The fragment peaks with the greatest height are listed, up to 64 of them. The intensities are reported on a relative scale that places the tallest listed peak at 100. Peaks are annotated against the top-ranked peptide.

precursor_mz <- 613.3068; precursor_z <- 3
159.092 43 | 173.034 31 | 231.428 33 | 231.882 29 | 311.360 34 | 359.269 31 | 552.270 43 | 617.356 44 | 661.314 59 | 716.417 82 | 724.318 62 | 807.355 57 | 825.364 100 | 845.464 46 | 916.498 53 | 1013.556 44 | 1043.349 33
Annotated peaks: 359.269 is y3; 617.356 is y5; 716.417 is y6; 845.464 is y7; 916.498 is y8; 1013.556 is y9; 724.318 is b5; 825.364 is b6; 807.355 is b6-H2O
Sequence: M[+15.9949]YHLYTPAEVEEVLK [99%]
Modified residues: oxidation on M1; Elemental formula: C84H128N18O26S; Calculated monoisotopic mass: 1836.8968 Da; Share of listed intensity explained: 63%

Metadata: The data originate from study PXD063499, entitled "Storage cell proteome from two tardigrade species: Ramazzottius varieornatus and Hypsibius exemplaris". Organisms in this study: Ramazzottius varieornatus and Hypsibius exemplaris. The sample: material: storage cells; treatment: starved 48 h. enzyme=trypsin. Instrument: Orbitrap Exploris 480, HCD.